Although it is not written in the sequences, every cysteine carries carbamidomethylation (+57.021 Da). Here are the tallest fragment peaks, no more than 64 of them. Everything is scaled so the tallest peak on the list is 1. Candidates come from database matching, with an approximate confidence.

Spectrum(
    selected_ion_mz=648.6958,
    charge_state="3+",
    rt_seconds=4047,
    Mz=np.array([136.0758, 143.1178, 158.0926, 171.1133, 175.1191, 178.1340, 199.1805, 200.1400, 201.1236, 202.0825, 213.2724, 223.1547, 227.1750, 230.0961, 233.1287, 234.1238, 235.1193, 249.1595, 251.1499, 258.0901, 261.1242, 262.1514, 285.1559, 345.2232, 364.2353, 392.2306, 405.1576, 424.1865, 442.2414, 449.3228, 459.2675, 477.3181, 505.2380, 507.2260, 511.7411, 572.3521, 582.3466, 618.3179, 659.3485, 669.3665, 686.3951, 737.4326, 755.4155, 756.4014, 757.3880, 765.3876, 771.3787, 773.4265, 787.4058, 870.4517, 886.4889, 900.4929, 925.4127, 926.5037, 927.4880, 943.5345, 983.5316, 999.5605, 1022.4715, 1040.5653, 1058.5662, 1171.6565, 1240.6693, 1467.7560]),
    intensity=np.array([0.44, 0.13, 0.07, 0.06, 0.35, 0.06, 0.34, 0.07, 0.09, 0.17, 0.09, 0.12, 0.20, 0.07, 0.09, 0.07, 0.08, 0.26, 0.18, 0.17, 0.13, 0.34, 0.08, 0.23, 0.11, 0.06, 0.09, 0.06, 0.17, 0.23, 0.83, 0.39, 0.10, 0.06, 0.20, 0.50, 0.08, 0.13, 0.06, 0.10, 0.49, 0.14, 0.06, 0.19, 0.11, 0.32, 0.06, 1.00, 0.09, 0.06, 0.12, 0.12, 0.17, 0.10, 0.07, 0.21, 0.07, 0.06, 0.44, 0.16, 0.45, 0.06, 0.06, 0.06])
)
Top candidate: IILHPYYTGLSNINGIR (0.99)
Modified residues: none | Formula: C90H142N24O24 | Calculated mass: 1943.0629 Da | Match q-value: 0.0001 | Source protein: Peptidase S1 domain-containing protein (DPMN_149688, A0A9D4FGA7) | Residues: 269-285 | Species: Dreissena polymorpha | Measured neutral mass: 1943.066 Da
Fragment matches:
mz,ion
136.0758,imm Y
143.1178,internal GL-CO
158.0926,y1-NH3
171.1133,internal GL
175.1191,y1
199.1805,a2
201.1236,internal LS
202.0825,internal SN
223.1547,internal LH-CO
227.1750,b2
233.1287,internal PY-CO
235.1193,internal HP
251.1499,internal LH
261.1242,internal PY
285.1559,internal ING
345.2232,y3
364.2353,internal ILH
424.1865,internal PYY
442.2414,y4-NH3
449.3228,a4
459.2675,y4
477.3181,b4
572.3521,y5
669.3665,y6-NH3
686.3951,y6
737.4326,b6
755.4155,y7-H2O
756.4014,y7-NH3
773.4265,y7
900.4929,b7
926.5037,y9-NH3
943.5345,y9
983.5316,b8-H2O
1040.5653,b9-H2O
1058.5662,b9
1171.6565,b10
1240.6693,b11-H2O
1467.7560,y13

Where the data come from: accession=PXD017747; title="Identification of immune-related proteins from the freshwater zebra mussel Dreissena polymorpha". Taxon: Dreissena polymorpha. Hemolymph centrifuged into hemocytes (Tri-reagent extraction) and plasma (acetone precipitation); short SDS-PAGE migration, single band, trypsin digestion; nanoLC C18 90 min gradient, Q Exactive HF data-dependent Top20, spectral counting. Proteins were proteolysed with trypsin. Measurements were performed with Q Exactive HF as the instrument.